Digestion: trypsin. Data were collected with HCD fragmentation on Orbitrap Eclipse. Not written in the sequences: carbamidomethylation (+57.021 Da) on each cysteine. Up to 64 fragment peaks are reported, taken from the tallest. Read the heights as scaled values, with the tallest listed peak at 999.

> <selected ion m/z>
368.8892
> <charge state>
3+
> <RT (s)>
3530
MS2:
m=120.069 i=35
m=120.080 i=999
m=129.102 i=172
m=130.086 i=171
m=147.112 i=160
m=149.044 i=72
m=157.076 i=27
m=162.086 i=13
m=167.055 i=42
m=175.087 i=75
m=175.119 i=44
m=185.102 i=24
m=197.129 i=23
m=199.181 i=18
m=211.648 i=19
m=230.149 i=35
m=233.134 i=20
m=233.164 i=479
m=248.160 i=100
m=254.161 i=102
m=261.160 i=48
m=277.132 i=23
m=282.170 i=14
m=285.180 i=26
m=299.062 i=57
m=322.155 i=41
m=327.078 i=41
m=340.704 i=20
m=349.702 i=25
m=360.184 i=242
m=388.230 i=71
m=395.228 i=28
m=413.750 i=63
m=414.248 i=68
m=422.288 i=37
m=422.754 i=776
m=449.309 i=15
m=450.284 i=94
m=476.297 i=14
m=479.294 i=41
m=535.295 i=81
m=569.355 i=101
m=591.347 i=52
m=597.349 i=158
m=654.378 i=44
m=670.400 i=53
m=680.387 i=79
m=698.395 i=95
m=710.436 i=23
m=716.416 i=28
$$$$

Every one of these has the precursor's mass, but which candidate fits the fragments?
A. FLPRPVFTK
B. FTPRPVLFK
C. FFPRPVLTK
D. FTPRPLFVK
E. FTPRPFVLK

Option A. Count the b and y ions that match: 8 for A, 4 for B, 3 for C, 3 for D and 2 for E.

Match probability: 0.99
Peak labels: imm(F) at 120.080; y1-H2O at 129.102; y1-NH3 at 130.086; y1 at 147.112; int(PV) at 197.129; y2-H2O at 230.149; a2 at 233.164; y2 at 248.160; int(PR) at 254.161; b2 at 261.160; y7^3 at 282.170; y3 at 395.228; y7-H2O^2 at 413.750; y7-NH3^2 at 414.248; y7^2 at 422.754; int(PRPV) at 450.284; y8^2 at 479.294; y5 at 591.347; int(PRPVF) at 597.349; int(PRPVFT) at 698.395; b6 at 710.436